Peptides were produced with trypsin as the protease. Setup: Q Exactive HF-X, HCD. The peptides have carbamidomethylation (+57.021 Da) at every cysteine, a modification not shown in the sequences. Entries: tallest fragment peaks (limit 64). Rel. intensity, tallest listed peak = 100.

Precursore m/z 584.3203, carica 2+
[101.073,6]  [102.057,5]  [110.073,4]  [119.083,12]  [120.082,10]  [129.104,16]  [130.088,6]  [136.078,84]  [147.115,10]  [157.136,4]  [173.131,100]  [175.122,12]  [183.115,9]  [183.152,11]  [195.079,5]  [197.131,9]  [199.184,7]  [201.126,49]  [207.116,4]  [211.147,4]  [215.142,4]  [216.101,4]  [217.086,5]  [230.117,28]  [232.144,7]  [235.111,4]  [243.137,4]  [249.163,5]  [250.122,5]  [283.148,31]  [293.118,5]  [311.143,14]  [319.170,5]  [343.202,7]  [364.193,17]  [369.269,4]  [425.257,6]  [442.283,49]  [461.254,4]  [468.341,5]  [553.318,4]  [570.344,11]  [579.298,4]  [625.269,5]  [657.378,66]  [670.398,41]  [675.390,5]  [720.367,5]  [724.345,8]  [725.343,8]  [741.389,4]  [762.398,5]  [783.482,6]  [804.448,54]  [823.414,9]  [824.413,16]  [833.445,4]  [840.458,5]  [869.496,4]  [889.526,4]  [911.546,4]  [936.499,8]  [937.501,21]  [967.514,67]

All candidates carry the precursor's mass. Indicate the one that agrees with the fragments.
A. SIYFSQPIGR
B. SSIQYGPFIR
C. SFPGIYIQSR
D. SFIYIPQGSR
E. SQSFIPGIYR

SIYFSQPIGR, candidate A. Matched b and y ions: 11 for A, 1 for B, 2 for C, 4 for D and 2 for E.

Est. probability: 99%
Ions assigned:
y1	175.122
y2	232.144
y4	442.283
y5	570.344
y6	657.378
y7	804.448
y8	967.514
b2	201.126
b3	364.193
b7	823.414
b8	936.499
y4-NH3	425.257
y5-NH3	553.318
b2-H2O	183.115
a2	173.131
int. PI-CO	183.152
int. FS-CO	207.116
int. PI	211.147
int. SQ	216.101
int. FS	235.111
int. YF-CO	283.148
int. YF	311.143
imm Q	101.073
imm F	120.082
imm Y	136.078